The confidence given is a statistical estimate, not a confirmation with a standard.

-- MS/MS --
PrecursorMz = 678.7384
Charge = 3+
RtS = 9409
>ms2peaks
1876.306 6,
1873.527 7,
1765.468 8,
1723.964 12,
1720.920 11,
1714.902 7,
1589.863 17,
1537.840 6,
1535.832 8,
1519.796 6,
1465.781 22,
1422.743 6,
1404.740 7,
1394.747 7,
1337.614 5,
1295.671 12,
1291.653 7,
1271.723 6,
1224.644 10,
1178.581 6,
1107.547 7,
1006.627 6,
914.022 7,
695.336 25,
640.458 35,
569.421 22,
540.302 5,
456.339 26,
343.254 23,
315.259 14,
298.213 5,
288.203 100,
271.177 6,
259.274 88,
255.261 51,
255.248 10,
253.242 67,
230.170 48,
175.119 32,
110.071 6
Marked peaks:
y1: 175.119
intact tag: 230.170
y2-NH3: 271.177
y2: 288.203
int(LLA): 298.213
a1: 315.259
b1: 343.254
b2: 456.339
b3: 569.421
b4: 640.458
y5: 695.336
y8: 1224.644
y9: 1295.671
y10: 1394.747
y11: 1465.781
Call: (+229.16)-LLLAVAGK(+229.16)DYEDIR (0.99)
Calculated mass: 2033.1927 Da | Error: +0.3 ppm | Explained intensity: 51% | Cleavages seen: 9 of 13 | Observed mass: 2033.193 Da | Order taken from the database: G7-D9, Y10-D12

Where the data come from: The material is from Mytilus galloprovincialis. Sample details: run type: fraction series; material: gills; mixed conditions: control, solvent control (acetone) and TDCPP 10 µg/L at 7 and 28 days; extract: high pH reversed-phase peptide fraction; fraction: fraction 6. Protease: trypsin. For these measurements the instrument was LTQ Orbitrap Elite.